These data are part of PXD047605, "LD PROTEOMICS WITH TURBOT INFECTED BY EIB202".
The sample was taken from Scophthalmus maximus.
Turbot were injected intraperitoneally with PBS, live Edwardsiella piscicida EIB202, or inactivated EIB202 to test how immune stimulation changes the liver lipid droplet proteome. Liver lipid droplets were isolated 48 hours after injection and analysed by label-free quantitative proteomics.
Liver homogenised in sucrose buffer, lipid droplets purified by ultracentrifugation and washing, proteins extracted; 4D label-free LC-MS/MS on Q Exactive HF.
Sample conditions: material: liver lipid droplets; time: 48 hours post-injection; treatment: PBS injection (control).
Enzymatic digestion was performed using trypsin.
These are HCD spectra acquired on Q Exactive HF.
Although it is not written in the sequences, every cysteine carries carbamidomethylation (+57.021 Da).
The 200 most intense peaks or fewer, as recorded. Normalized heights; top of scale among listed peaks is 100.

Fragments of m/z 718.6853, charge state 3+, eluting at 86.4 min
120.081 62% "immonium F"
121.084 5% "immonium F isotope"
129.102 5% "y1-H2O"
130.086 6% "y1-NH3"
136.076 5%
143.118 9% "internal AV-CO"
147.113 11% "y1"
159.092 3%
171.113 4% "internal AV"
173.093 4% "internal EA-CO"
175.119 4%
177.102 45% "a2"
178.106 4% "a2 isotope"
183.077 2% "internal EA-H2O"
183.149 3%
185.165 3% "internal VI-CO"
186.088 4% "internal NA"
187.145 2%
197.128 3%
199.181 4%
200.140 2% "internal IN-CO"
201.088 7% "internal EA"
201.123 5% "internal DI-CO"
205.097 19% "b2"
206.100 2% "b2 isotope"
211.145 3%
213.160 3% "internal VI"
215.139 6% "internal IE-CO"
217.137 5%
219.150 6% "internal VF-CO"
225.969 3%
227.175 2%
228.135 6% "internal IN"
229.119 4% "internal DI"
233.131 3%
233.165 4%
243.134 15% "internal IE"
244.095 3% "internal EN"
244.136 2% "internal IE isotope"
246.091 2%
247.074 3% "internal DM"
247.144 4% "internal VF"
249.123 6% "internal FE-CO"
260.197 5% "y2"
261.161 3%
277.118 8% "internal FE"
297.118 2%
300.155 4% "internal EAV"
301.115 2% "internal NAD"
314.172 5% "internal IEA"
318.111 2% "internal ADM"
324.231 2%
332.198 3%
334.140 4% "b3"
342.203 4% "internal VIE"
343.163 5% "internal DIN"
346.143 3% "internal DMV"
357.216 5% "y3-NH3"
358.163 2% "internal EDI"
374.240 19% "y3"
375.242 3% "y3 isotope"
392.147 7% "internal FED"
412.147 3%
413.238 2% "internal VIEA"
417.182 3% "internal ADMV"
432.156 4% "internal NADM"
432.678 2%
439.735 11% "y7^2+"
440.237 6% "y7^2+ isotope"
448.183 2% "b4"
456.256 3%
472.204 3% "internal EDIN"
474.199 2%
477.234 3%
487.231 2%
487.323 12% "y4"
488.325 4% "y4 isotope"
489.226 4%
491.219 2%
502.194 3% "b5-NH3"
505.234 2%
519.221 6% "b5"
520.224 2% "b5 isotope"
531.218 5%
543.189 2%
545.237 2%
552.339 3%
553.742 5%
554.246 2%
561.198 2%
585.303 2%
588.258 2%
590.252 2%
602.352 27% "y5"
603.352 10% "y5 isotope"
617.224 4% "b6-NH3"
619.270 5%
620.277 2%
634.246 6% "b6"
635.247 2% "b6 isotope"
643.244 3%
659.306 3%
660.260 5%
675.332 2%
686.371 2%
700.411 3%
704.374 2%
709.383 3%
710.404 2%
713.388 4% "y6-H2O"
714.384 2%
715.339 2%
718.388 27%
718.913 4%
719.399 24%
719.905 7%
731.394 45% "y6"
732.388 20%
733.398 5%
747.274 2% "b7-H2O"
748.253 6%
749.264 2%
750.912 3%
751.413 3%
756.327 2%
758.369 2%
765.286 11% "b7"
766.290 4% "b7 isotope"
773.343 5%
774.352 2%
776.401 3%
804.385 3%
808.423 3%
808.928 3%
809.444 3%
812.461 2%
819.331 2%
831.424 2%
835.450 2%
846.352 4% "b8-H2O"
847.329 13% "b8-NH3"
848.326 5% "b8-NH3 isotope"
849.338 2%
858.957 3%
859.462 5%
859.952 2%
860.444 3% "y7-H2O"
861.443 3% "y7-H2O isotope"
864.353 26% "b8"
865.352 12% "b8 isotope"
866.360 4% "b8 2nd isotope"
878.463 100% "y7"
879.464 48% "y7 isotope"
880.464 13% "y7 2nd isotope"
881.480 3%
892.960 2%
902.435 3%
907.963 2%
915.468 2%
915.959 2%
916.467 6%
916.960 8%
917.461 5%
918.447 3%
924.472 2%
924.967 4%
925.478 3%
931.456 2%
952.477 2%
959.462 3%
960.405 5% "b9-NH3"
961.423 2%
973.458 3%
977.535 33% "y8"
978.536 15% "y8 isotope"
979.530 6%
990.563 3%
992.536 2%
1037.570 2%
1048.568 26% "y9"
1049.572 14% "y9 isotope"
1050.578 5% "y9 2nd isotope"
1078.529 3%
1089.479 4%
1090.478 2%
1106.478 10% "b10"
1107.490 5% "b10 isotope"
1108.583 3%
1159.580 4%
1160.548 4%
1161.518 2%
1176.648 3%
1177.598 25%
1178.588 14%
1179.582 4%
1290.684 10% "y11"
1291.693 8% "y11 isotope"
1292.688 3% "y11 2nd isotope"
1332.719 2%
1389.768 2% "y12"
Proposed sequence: GFENADMVIEAVFEDINIK (0.99)
Chemical formula: C96H148N22O32S
Theoretical neutral mass: 2153.0351 Da
Explained intensity: 68%
Measured neutral mass: 2153.034 Da